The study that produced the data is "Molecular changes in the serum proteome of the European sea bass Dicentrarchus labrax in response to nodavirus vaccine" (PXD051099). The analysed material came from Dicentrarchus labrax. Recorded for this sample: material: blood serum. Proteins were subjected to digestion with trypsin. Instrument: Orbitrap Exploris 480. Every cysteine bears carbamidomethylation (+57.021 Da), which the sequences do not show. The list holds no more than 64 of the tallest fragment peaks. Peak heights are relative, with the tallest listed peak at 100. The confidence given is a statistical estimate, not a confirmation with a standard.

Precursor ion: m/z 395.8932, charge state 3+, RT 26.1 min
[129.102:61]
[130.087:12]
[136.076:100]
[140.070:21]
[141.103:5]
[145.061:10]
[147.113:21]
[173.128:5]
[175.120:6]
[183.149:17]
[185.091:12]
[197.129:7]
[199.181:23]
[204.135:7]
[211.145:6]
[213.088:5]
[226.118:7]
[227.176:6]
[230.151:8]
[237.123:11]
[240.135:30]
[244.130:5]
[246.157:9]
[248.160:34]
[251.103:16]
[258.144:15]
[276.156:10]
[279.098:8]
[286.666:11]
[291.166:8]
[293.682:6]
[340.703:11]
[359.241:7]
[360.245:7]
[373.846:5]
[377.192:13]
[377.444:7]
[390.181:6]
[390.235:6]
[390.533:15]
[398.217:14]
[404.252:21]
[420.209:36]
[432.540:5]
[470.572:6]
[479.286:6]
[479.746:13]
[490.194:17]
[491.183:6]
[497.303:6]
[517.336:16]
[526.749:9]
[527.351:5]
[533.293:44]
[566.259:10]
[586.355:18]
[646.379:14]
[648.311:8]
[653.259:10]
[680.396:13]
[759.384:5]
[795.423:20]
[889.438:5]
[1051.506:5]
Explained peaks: 147.113 is y1+ +K, 204.135 is y2+ +G, 291.166 is y3+ +S, 390.235 is y4+ +V, 586.355 is y6+ +PV, 293.682 is y6++, 230.151 is b2+ +TK, 390.181 is b3+ +C, 129.102 is y1-H2O+, 130.087 is y1-NH3+
First choice: TKCPIPVVSGK
Chance of being right: 0.90
Mods: only the fixed ones | Precursor error: -0.8 ppm | Bonds covered: 7 of 10 | Species: Dicentrarchus labrax
Probably co-isolated: QTYDYLKEK [z=3] - 276.156 is y2+, 404.252 is y3+, 517.336 is y4+, 680.396 is y5+, 795.423 is y6+